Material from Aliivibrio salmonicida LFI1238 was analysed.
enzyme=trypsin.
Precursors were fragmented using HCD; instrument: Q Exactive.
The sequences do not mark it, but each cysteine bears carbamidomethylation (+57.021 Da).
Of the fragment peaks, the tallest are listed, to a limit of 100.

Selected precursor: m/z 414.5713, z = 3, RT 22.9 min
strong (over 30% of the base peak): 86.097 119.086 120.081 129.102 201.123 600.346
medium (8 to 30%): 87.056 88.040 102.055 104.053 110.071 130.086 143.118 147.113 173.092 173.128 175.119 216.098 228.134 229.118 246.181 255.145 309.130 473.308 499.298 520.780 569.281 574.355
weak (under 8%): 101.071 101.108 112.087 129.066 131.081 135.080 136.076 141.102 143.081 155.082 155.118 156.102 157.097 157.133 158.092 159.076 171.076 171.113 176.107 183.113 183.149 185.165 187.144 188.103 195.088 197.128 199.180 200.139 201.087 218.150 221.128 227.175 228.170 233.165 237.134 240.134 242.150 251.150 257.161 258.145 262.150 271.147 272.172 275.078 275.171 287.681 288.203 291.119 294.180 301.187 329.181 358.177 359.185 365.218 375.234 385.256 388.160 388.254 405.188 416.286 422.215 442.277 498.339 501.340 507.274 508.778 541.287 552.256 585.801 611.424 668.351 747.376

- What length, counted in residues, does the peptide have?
  The peptide is 12 residues long.

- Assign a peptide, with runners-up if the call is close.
  NGHLFVTGGIVK (prob. 99%)

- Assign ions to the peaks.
  86.097 imm. L/I; 120.081 imm. F; 129.102 y1-H2O; 147.113 y1; 130.086 y1-NH3; 574.355 y6; 110.071 imm. H; 246.181 y2; 473.308 y5; 309.130 b3; 569.281 b5; 87.056 a1; 216.098 int(TGG); 228.134 int(GGI); 422.215 b4; 258.145 int(VTG); 329.181 int(TGGI); 541.287 a5; 416.286 y4; 228.170 y2-H2O; 287.681 y6^2; 668.351 b6; 291.119 b3-H2O; 101.108 imm. K; 240.134 int(VTG-H2O); 552.256 b5-NH3; 405.188 b4-NH3

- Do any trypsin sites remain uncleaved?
  None were missed.

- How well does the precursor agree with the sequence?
  The theoretical m/z is 414.5715, which gives an error of -0.6 ppm.

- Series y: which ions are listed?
  y1, y2, y4, y5 and y6.

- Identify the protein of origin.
  Queuine tRNA-ribosyltransferase (tgt, B6EK65), residues 274 to 285.